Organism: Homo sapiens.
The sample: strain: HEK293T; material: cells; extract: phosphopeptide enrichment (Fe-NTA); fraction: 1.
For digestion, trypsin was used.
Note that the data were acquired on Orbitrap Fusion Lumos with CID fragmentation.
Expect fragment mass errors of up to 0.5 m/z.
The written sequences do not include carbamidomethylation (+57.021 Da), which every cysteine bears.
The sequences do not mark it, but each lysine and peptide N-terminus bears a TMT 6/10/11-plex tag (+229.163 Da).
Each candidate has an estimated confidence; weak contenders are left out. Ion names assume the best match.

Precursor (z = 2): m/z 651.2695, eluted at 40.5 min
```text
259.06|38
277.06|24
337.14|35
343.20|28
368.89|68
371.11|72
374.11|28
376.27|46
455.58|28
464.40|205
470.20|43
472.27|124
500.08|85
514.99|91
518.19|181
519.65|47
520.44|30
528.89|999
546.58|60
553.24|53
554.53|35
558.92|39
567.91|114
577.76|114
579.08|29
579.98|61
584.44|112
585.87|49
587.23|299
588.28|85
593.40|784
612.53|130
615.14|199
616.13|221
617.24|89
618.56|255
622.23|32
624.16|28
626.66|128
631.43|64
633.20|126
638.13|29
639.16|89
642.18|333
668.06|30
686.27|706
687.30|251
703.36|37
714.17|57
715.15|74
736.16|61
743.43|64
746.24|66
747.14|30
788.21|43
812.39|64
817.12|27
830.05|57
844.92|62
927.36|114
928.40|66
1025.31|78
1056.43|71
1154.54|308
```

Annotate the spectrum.
- b(8)-H3PO4^2, 528.89
- b(4), 686.27
- prec-H2O^2, 642.18
- b(8), 1154.54
- b(3), 587.23
- b(4) iso1, 687.30
- y(5), 616.13
- y(5)-H3PO4, 518.19
- b(2), 472.27
- b(7)-H3PO4, 927.36
- b(3) iso1, 588.28
- b(7), 1025.31
- y(6), 715.15
- b(8)-H3PO4, 1056.43
- b(7)-H3PO4 iso1, 928.40
- b(6)-H3PO4, 812.39
- b(5), 743.43
- y(2)-H2O, 259.06
- b(1), 343.20
- y(3)-H2O, 374.11
- y(2), 277.06

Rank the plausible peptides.
IEDVGS(ph)DEE - 99%

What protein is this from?
Heat shock protein HSP 90-alpha A2 (HSP90AA2P, Q14568), residues 258 to 266 (not unique: other genes encoding it, 4).

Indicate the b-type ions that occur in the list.
b1, b2, b3, b4, b5, b7 and b8.

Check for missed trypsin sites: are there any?
There are none.